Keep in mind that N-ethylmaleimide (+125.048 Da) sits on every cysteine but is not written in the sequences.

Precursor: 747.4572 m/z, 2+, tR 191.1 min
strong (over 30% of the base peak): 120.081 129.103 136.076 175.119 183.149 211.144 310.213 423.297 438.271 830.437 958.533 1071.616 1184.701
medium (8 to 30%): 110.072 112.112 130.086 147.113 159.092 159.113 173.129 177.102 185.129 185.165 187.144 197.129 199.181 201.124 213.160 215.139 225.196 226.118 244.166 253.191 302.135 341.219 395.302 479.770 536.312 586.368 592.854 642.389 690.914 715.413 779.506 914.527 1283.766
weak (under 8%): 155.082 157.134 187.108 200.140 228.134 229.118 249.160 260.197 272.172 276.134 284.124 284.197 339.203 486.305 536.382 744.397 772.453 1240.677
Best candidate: [Delta:H(2)C(2)]-IAVLLKDEQALVR
Confidence in the match: fair
Measured neutral mass: 1492.900 Da
Assigned peaks: 310.213 [b3], 211.144 [b2], 958.533 [y8], 423.297 [b4], 830.437 [y7], 1071.616 [y9], 175.119 [y1], 1184.701 [y10], 183.149 [a2], 592.854 [y10^2+], 112.112 [a1], 1283.766 [y11], 642.389 [y11^2+], 715.413 [y6], 586.368 [y5], 536.312 [y9^2+], 479.770 [y8^2+], 395.302 [a4], 185.129 [int AL], 779.506 [b7], 213.160 [int VL], 185.165 [int VL-CO], 284.197 [int AVL], 157.134 [int AL-CO], 536.382 [b5]

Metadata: The sample was obtained from Drosophila melanogaster. Conditions of this sample: strain: S2R+; material: cells; genotype: control knockdown (lacZ dsRNA). The digestion used trypsin. Which instrument and fragmentation? Q Exactive Plus and HCD.